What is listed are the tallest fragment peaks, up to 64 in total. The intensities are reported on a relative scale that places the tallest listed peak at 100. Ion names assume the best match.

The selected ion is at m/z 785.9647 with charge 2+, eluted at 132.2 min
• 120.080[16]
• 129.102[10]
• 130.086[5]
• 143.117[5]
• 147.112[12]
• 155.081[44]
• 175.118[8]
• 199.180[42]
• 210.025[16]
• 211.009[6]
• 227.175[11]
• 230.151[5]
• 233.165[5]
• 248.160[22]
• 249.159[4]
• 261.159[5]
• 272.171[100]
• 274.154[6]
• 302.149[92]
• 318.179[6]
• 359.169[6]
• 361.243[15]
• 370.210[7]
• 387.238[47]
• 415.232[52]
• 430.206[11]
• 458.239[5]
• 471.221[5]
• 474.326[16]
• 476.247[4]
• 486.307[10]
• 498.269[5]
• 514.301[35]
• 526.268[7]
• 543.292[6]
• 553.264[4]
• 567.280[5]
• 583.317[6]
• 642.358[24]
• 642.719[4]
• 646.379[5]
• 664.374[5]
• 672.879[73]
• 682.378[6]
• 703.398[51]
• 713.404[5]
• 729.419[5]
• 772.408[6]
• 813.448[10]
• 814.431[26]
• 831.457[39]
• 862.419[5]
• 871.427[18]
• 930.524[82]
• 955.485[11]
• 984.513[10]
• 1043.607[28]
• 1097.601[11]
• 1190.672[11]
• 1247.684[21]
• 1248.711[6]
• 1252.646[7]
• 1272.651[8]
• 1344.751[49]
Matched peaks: 147.112 (y1) | 248.160 (y2) | 361.243 (y3) | 474.326 (y4) | 646.379 (y6) | 703.398 (y7) | 831.457 (y8) | 930.524 (y9) | 1043.607 (y10) | 1190.672 (y11) | 1344.751 (y13) | 672.879 (y13²⁺) | 729.419 (y14²⁺) | 227.175 (b2) | 1097.601 (b11) | 129.102 (y1-H2O) | 130.086 (y1-NH3) | 230.151 (y2-H2O) | 813.448 (y8-H2O) | 814.431 (y8-NH3) | 199.180 (a2) | 155.081 (internal PG) | 233.165 (internal FI-CO) | 261.159 (internal FI) | 302.149 (internal PGF) | 318.179 (internal GFI) | 514.301 (internal PGFIV) | 642.358 (internal PGFIVQ) | 120.080 (immonium F)
Assignment: IIPGFIVQGGDILTK (confidence 99%)
Modified residues: none | Formula: C74H123N17O20 | Intensity explained: 63% | Backbone bonds with an ion: 12 of 14 | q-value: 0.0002 | Stretches of unproven order: P3-G4, G10-D11
Likely also present: AVPFNAIVPPPPSIGTDVPVDPR (3+, m/z 785.76): 175.118 (y1) | 272.171 (y2) | 415.232 (b4) | 583.317 (y5) | 955.485 (y9) | 1252.646 (y12)

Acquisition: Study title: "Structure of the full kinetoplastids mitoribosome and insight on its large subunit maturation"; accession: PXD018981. The study's record names Leishmania tarentolae and Trypanosoma cruzi cruzi. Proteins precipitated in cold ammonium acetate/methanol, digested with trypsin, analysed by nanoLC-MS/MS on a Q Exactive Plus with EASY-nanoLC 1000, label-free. Digested with trypsin.